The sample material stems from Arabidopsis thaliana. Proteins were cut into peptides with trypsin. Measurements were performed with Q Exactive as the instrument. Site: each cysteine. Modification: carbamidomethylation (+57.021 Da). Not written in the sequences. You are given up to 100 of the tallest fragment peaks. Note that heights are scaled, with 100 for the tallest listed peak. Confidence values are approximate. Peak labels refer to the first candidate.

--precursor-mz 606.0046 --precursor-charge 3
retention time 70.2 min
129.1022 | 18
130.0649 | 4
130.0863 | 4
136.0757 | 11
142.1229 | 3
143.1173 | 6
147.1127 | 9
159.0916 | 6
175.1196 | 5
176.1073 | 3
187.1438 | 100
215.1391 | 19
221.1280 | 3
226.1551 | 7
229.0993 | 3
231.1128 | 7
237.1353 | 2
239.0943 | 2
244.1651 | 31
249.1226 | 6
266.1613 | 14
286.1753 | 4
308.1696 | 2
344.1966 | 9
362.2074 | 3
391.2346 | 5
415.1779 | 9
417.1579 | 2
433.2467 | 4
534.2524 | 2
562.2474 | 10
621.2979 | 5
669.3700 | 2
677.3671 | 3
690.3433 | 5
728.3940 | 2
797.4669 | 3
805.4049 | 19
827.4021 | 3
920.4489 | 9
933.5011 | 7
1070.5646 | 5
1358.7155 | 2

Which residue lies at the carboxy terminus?
K = lysine.

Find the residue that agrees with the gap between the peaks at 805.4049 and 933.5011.
The gap equals 128.0962 and corresponds to lysine (K), which has a residue mass of 128.0950.

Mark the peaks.
129.10 [y1-H2O] | 130.09 [y1-NH3] | 147.11 [y1] | 159.09 [imm(W)] | 187.14 [a2] | 215.14 [b2] | 221.13 [int(FT-CO)] | 226.16 [y2-H2O] | 229.10 [int(PM)] | 231.11 [int(FT-H2O)] | 237.14 [int(VH)] | 244.17 [y2] | 249.12 [int(FT)] | 266.16 [int(HK)] | 286.18 [int(TLA)] | 308.17 [int(AVH)] | 344.20 [b3-H2O] | 362.21 [b3] | 391.23 [y3] | 415.18 [int(PMW)] | 433.25 [b8-H2O 2+] | 562.25 [int(PMWF)] | 805.40 [y6] | 933.50 [y7] | 1070.56 [y8]

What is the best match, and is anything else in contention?
TLFTLAVHKPMWFPK
Probability correct: 0.99

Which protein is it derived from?
AB hydrolase-1 domain-containing protein (At2g18360, A0A178W056), residues 197 to 211; it is shared, with other genes numbering 1.

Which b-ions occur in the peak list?
b2 and b3.